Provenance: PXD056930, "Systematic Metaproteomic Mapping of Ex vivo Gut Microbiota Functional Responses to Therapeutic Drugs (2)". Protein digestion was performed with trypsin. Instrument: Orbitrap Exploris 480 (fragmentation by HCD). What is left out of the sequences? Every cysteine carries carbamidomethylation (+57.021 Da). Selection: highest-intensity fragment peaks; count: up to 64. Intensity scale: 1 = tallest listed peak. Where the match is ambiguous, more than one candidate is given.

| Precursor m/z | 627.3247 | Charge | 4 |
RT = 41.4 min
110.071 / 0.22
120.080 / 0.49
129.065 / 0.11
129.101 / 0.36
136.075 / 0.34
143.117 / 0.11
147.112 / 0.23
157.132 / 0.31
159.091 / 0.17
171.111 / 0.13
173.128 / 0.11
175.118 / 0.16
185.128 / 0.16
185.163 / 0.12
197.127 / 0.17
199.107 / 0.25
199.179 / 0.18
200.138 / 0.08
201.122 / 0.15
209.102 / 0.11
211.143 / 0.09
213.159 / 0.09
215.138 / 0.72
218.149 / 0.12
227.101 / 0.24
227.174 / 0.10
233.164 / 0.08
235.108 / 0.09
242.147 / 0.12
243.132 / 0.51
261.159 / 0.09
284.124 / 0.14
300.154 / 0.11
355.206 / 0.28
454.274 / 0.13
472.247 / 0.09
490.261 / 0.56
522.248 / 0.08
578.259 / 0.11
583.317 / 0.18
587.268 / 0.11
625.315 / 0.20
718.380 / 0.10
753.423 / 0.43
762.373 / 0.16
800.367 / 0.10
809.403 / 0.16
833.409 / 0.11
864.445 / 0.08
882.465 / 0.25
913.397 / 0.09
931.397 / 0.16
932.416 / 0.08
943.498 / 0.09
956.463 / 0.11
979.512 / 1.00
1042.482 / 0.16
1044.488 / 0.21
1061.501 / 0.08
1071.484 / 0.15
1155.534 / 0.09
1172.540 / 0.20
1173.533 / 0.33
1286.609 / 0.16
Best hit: LEAGQTFHASMLQLPEGIEVHAK, probability 99%
Mods: none
Monoisotopic mass: 2505.2686 Da
Explained intensity: 66%
Backbone bonds with an ion: 12 of 22
Observed mass: 2505.270 Da
Order not shown by the fragments: L1-E2, A3-S10, Q13-L14, G17-I18
Peaks accounted for: immonium H 110.071; immonium F 120.080; int(AG) 129.065; y1-H2O 129.101; int(GI-CO) 143.117; y1 147.112; int(GI) 171.111; int(PE-CO) 199.107; y2-H2O 200.138; y2-NH3 201.122; int(HA) 209.102; int(LP) 211.143; a2 215.138; y2 218.149; int(PE) 227.101; int(LQ) 242.147; b2 243.132; int(PEG) 284.124; int(EGI) 300.154; y3 355.206; y4 454.274; y9²⁺ 490.261; b11-H2O²⁺ 578.259; y5 583.317; b11²⁺ 587.268; int(PEGIEV) 625.315; y7 753.423; y8-H2O 864.445; y8 882.465; y9 979.512; b10 1042.482; b11 1173.533; b12 1286.609